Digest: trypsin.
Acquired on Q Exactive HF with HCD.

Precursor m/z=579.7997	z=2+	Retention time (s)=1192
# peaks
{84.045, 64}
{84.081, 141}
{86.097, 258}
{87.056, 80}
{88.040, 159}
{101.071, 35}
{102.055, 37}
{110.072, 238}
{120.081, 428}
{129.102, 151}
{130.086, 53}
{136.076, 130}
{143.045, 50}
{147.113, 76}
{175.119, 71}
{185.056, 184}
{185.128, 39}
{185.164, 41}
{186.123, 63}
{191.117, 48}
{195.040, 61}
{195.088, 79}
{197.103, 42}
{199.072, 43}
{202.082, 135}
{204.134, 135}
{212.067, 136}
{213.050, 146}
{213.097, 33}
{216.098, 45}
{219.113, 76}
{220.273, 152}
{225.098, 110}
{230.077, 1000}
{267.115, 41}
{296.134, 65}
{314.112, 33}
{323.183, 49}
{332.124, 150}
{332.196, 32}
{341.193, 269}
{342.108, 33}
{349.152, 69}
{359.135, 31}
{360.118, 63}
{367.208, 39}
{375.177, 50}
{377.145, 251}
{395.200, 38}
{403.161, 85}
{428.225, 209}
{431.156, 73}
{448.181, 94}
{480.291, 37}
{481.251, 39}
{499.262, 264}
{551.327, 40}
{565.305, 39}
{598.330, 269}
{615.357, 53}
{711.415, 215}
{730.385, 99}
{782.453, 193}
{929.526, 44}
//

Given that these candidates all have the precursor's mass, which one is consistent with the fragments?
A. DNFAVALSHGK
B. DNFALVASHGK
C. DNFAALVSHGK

DNFALVASHGK, labeled B. b and y ions matched in the spectrum: 10 for A, 12 for B and 10 for C.

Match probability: 99%
Fragment assignments:
147.113  y1
204.134  y2
341.193  y3
428.225  y4
499.262  y5
598.330  y6
711.415  y7
782.453  y8
929.526  y9
230.077  b2
377.145  b3
448.181  b4
129.102  y1-H2O
130.086  y1-NH3
186.123  y2-H2O
323.183  y3-H2O
481.251  y5-H2O
212.067  b2-H2O
213.050  b2-NH3
359.135  b3-H2O
360.118  b3-NH3
431.156  b4-NH3
88.040  a1
202.082  a2
349.152  a3
185.128  int AL
191.117  int FA-CO
195.088  int HG
197.103  int SH-CO
219.113  int FA
225.098  int SH
296.134  int ASH
332.196  int FAL
395.200  int VASH
84.081  imm. K-NH3
86.097  imm. L/I
87.056  imm. N
110.072  imm. H
120.081  imm. F